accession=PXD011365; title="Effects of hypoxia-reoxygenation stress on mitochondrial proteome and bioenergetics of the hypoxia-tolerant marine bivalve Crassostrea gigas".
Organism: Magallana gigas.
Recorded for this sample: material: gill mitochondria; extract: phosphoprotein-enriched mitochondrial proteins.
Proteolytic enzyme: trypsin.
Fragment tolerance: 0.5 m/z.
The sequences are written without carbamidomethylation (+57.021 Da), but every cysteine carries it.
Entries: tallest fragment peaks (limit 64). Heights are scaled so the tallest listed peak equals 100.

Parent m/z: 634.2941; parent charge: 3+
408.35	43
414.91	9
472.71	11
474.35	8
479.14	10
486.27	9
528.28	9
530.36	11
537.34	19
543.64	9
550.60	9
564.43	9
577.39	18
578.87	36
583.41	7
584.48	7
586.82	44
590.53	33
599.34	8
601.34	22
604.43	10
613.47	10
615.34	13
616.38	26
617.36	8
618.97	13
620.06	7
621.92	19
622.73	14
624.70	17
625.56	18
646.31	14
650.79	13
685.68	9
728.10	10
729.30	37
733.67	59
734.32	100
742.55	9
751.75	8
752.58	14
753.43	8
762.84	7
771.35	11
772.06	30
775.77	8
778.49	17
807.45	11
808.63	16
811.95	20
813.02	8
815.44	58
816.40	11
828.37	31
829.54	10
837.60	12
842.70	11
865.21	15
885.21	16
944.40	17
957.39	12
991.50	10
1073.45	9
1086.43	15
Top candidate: IEDGWQVEEPDEWLR
Confidence: confident, 99%
Mods: none; Molecular formula: C85H121N21O29; Monoisotopic mass: 1899.8639 Da; Explained intensity: 36%; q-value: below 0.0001; Measured neutral mass: 1899.860 Da; Residues the ladder does not order: I1-W5, P10-E12, L14-R15
Assigned peaks: [(474.35, "y(3)"), (815.44, "y(6)"), (408.35, "y(6)^2"), (944.40, "y(7)"), (472.71, "y(7)^2"), (1073.45, "y(8)"), (537.34, "y(8)^2"), (586.82, "y(9)^2"), (650.79, "y(10)^2"), (601.34, "b(5)"), (729.30, "b(6)"), (828.37, "b(7)"), (414.91, "b(7)^2"), (957.39, "b(8)"), (479.14, "b(8)^2"), (1086.43, "b(9)"), (543.64, "b(9)^2"), (807.45, "b(13)^2"), (816.40, "y(6) 13C"), (829.54, "b(7) 13C")]